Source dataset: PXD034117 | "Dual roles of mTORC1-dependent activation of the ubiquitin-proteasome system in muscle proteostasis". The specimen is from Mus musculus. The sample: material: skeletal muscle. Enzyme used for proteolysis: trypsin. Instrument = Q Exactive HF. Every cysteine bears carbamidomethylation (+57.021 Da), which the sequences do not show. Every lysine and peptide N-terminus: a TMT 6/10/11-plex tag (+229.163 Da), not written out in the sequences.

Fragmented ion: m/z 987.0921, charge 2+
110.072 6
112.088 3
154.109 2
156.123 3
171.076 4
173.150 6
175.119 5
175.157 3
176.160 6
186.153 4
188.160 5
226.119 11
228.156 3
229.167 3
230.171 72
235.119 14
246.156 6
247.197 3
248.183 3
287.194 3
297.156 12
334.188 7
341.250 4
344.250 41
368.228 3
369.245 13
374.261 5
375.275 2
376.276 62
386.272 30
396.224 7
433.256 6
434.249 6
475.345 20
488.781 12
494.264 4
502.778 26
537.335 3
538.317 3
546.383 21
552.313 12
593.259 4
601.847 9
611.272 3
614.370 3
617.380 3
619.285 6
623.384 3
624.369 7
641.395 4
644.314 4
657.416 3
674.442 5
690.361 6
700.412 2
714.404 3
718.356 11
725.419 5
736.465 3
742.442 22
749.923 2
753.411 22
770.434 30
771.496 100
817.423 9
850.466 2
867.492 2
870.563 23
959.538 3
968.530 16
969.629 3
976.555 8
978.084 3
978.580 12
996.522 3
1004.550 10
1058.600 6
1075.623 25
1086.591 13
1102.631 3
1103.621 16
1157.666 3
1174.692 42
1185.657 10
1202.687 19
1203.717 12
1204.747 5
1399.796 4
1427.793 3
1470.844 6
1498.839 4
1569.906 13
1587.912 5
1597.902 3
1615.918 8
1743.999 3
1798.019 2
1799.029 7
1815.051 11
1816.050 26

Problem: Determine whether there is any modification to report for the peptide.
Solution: None.

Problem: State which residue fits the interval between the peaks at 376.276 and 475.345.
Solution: The separation is 99.069, consistent with valine (V) at residue mass 99.068.

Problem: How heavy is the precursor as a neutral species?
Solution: M = (m/z − 1.00728) × 2 = 1972.170 Da.

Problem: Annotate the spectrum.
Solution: 376.276: y1; 475.345: y2; 546.383: y3; 674.442: y4; 771.496: y5; 870.563: y6; 969.629: y7; 1587.912: y13; 386.272: b1; 641.395: b4; 770.434: b5; 867.492: b6; 1004.550: b7; 502.778: b7++; 1103.621: b8; 552.313: b8++; 1202.687: b9; 601.847: b9++; 1427.793: b11; 714.404: b11++; 1498.839: b12; 749.923: b12++; 1597.902: b13; 657.416: y4-NH3; 1569.906: y13-H2O; 537.335: b3-NH3; 623.384: b4-H2O; 624.369: b4-NH3; 753.411: b5-NH3; 850.466: b6-NH3; 494.264: b7-NH3++; 1086.591: b8-NH3; 1185.657: b9-NH3; 742.442: a5; 976.555: a7; 1075.623: a8; 1174.692: a9; 1399.796: a11; 1470.844: a12; 978.084: precursor-H2O++; 978.580: precursor-NH3++; 226.119: internal PQ; 235.119: internal PH; 297.156: internal PQA; 334.188: internal PHV; 396.224: internal VPQA; 433.256: internal PHVV; 619.285: internal PASEPH; 110.072: immonium H; 112.088: immonium R-NH3; 230.171: intact tag

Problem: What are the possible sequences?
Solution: RPASEPHVVPQAVK
P(correct): 0.99